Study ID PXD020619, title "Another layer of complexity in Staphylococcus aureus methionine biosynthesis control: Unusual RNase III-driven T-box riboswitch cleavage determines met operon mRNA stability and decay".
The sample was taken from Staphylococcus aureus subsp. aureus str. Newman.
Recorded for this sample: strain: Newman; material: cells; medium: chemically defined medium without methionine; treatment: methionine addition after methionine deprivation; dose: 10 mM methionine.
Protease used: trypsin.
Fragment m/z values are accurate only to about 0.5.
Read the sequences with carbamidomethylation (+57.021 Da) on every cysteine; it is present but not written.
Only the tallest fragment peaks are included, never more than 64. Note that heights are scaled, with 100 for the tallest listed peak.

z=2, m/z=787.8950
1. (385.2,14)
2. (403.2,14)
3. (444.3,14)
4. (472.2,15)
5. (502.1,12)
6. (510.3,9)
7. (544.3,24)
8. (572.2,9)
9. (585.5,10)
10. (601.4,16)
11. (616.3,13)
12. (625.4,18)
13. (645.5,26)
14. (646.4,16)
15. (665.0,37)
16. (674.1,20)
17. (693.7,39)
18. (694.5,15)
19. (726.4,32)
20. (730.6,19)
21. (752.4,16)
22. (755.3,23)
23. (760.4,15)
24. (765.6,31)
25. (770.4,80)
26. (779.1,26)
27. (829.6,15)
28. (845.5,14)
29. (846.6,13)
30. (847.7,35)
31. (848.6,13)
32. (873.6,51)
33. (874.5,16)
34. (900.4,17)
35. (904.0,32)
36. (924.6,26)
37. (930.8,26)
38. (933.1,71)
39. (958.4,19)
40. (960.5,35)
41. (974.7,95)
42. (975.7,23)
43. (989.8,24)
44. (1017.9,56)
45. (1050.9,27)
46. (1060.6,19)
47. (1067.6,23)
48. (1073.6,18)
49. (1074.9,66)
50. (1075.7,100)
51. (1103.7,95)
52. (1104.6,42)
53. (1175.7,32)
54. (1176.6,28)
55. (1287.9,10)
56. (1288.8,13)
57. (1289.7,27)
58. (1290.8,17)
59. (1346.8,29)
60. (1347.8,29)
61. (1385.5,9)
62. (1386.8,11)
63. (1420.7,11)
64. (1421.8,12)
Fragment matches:
- 1103.7: y(9)+
- 974.7: y(8)+
- 873.6: y(7)+
- 1104.6: y(9)+ iso1
- 726.4: y(6)+
- 1347.8: y(11)+ iso1
- 1346.8: y(11)+
- 1289.7: y(10)+
- 779.1: precursor-H2O++
- 645.5: y(10)++
- 975.7: y(8)+ iso1
- 674.1: y(11)++
- 730.6: y(12)++
- 625.4: y(5)+
- 1290.8: y(10)+ iso1
- 601.4: b(5)+
- 874.5: y(7)+ iso1
- 472.2: b(4)+
- 444.3: a(4)+
- 1421.8: b(12)+ iso1
- 1420.7: b(12)+
- 510.3: y(4)+
Peptide call: DIGWETFTDEIIK[Label:13C(6)15N(2)] - 0.99
Chemical formula: C66[13C]6H107N13[15N]2O24
Explained intensity: 36%
Cleavages seen: 10 of 12
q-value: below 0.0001
Protein match: Uracil-DNA glycosylase (ung, A6QEN4)
Residues: 131-143
Organism: Staphylococcus aureus
Precursor neutral mass: 1573.775 Da
Residues the ladder does not order: E10-I12